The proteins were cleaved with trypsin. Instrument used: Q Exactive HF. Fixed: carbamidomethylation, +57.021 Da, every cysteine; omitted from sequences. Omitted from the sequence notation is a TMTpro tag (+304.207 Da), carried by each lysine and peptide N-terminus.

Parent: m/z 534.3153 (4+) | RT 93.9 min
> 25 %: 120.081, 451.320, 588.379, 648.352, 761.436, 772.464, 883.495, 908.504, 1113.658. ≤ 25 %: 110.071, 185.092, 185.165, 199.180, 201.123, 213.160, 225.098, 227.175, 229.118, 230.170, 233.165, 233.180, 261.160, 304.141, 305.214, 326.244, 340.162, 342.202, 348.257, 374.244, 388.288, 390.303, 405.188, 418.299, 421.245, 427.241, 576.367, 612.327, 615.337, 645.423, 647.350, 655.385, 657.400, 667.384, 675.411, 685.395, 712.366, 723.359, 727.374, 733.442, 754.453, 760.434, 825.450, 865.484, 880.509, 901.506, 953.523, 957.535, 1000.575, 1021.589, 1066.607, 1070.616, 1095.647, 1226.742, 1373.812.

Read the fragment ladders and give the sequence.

A neutral mass of 2133.232 Da follows from the precursor at m/z 534.3153 with charge 4+.

y series, C-terminal residue first, counted from water plus a proton (19.018):
y1 451.320: +432.302 = K(+304.21)
y2 588.379: +137.059 = H
y3 675.411: +87.032 = S
y4 772.464: +97.053 = P
y5 901.506: +129.042 = E
y6 1000.575: +99.069 = V
y7 1113.658: +113.083 = L/I
y8 1226.742: +113.084 = L/I
y9 1373.812: +147.070 = F
From the final y ion to the whole peptide (MH+): 760.43 = unidentified residues

b series, N-terminal residue first, counted from a proton (1.007):
b1 418.299: +417.292 = L/I with the terminal +304.21
b3 648.352: +230.053 = maybe D + D
b4 761.436: +113.084 = L/I
b5 908.504: +147.068 = F
b6 1021.589: +113.085 = L/I

The steps fix L{230.053}LFLLVEPSHK, where a mass stands for residues that they leave open. I and L are not distinguished.

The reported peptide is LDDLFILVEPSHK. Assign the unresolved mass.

- DD: calculated 230.054, observed 230.053
Whole peptide: calculated 2133.233 Da, measured 2133.232.

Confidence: confident, 99%
Ions assigned: 451.320 [y1] | 588.379 [y2] | 675.411 [y3] | 772.464 [y4] | 901.506 [y5] | 1000.575 [y6] | 1113.658 [y7] | 1226.742 [y8] | 1373.812 [y9] | 418.299 [b1] | 648.352 [b3] | 761.436 [b4] | 908.504 [b5] | 1021.589 [b6] | 657.400 [y3-H2O] | 754.453 [y4-H2O] | 883.495 [y5-H2O] | 1095.647 [y7-H2O] | 390.303 [a1] | 733.442 [a4] | 880.509 [a5] | 185.092 [internal-PS] | 185.165 [internal-LV-CO] | 199.180 [internal-IL-CO] | 201.123 [internal-DL-CO] | 213.160 [internal-LV] | 225.098 [internal-SH] | 227.175 [internal-IL] | 229.118 [internal-DL] | 233.165 [internal-LF-CO] | 261.160 [internal-LF] | 326.244 [internal-ILV] | 342.202 [internal-LVE] | 374.244 [internal-LFI] | 110.071 [immonium H] | 120.081 [immonium F] | 305.214 [tag ion]